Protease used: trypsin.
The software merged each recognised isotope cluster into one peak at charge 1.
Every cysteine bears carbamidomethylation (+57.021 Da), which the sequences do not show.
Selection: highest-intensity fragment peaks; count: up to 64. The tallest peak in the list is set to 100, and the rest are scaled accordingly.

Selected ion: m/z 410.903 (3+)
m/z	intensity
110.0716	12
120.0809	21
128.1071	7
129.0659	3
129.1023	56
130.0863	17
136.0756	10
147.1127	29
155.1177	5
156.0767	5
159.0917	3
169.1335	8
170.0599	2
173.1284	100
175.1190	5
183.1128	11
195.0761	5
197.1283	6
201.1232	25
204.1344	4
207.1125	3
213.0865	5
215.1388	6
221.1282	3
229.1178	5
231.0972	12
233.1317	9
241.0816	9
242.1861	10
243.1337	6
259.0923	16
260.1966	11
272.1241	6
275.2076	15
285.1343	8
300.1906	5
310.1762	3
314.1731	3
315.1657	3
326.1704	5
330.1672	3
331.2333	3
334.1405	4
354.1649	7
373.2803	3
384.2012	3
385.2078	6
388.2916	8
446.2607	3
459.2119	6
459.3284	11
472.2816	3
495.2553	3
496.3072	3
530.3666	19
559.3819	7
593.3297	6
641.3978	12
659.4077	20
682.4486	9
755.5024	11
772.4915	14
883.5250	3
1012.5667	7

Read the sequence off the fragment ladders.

Taking the precursor at m/z 410.903 with its charge of 3+, we get a neutral mass of 1229.687 Da.

y series, C-terminal end first, starting from the mass of water plus a proton (19.018):
y1 147.1127: +128.0949 = K
y2 275.2076: +128.0949 = K
y3 388.2916: +113.0840 = L/I
y4 459.3284: +71.0368 = A
y5 530.3666: +71.0382 = A
y6 659.4077: +129.0411 = E
y7 772.4915: +113.0838 = L/I
Subtracting the last y ion from MH+: 458.20 = an unassigned stretch

b series, reading in from the N-terminus, initial value a proton (1.007):
b2 201.1232: +200.1159 = perhaps L/I + S, or T + V (order unknown)
b3 330.1672: +129.0440 = E
b4 459.2119: +129.0447 = E

These steps get as far as <gap 200.1159>EELEAALKK, leaving the gaps open. L = Leu or Ile.

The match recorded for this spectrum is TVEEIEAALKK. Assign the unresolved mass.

Gap 200.1159 -> TV (200.116)
The whole peptide comes to 1229.687 Da, against 1229.687 measured.

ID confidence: almost certain, 99%
Peak labels:
129.1023  y1-H2O
130.0863  y1-NH3
147.1127  y1
173.1284  a2
183.1128  b2-H2O
201.1232  b2
215.1388  EI-CO internal
229.1178  VE internal
231.0972  EE-CO internal
241.0816  EE-H2O internal
242.1861  LK internal
243.1337  EI internal
259.0923  EE internal
272.1241  EAA internal
275.2076  y2
314.1731  IEA internal
330.1672  b3
385.2078  IEAA internal
388.2916  y3
459.2119  b4
459.3284  y4
530.3666  y5
641.3978  y6-H2O
659.4077  y6
772.4915  y7
883.5250  y8-H2O
1012.5667  y9-H2O